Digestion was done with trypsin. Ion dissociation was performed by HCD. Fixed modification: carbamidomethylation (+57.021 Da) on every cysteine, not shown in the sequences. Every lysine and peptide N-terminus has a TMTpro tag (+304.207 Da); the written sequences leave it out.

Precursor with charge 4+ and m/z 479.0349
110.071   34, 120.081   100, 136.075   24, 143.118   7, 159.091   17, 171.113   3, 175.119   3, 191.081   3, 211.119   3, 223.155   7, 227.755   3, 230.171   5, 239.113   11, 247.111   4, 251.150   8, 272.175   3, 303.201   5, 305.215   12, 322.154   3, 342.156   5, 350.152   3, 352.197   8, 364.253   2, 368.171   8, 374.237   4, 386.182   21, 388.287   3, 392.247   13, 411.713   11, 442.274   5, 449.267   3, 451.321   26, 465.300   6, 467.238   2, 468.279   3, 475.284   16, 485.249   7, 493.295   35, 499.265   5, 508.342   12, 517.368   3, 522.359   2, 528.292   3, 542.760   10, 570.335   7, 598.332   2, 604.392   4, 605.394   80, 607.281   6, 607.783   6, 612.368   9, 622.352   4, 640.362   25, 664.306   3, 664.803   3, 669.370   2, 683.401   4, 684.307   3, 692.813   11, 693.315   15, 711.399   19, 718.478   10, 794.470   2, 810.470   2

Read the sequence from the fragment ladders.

Converting the precursor at m/z 479.0349 (4+) to neutral mass gives 1912.110 Da.

y-ion series, C-terminus onward, starting at 19.018 (water plus a proton):
y1 451.321: +432.303 = K(+304.21)
y2 508.342: +57.021 = G
y3 605.394: +97.052 = P
y4 718.478: +113.084 = L/I
Delta (MH+ - last y): 1194.64 = a stretch that the mass alone does not identify

b ions in order from the N-terminus, measured from a proton (1.007):
b1 392.247: +391.240 = S with the terminal +304.21
b2 493.295: +101.048 = T
b3 640.362: +147.067 = F
b4 711.399: +71.037 = A
b5 810.470: +99.071 = V

Joining the ladders at b 810.470 and y 718.478: 385.18 = a stretch that the mass alone does not identify

Reading, N- to C-terminus: STFAV[385.18]LPGK (unresolved stretches are given as masses). Each L may be isoleucine.

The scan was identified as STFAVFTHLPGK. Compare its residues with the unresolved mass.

385.18 Da is FTH, whose residues add up to 385.175.
Its calculated mass is 1912.107 Da, and the precursor gives 1912.110.

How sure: 99%
Matched peaks: 451.321 y1, 508.342 y2, 605.394 y3, 303.201 y3++, 718.478 y4, 392.247 b1, 493.295 b2, 640.362 b3, 711.399 b4, 810.470 b5, 475.284 b2-H2O, 622.352 b3-H2O, 364.253 a1, 465.300 a2, 612.368 a3, 683.401 a4, 143.118 int(AV-CO), 171.113 int(AV), 211.119 int(TH-CO), 223.155 int(HL-CO), 239.113 int(TH), 251.150 int(HL), 352.197 int(THL), 368.171 int(FTH-H2O), 386.182 int(FTH), 485.249 int(VFTH), 499.265 int(FTHL), 110.071 immonium H, 120.081 immonium F, 305.215 intact tag